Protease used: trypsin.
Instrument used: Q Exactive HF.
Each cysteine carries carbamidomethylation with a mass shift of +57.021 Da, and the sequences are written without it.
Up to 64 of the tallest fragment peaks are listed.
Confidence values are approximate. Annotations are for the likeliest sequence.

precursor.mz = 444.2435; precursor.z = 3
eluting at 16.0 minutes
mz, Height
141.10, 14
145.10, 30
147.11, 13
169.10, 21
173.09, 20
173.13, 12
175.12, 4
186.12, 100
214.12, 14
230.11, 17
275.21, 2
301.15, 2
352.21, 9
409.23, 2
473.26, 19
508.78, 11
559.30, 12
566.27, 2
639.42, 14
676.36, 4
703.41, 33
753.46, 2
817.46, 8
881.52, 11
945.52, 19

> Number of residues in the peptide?
Residues: 13.

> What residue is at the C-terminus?
It is lysine (K).

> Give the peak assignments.
147.11 y1+; 275.21 y2+; 703.41 y6+; 352.21 y6++; 817.46 y7+; 409.23 y7++; 945.52 y9+; 473.26 y9++; 508.78 y10++; 559.30 y11++; 214.12 b2+; 639.42 y6-CH4SO+; 881.52 y9-CH4SO+; 186.12 a2+; 145.10 int. TA-CO; 173.09 int. TA; 230.11 int. TAG; 301.15 int. TAGA

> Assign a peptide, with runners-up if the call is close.
NVTAGANPM[Oxidation]ALKK, 0.99

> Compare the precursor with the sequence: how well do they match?
The calculated m/z comes out at 444.2431, for an error of +0.9 ppm.

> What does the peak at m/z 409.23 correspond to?
Peak at m/z 409.23, assigned y7++: the last 7 residues (NPMALKK), charge 2+.

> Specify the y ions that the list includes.
y1, y2, y6, y7, y9, y10 and y11.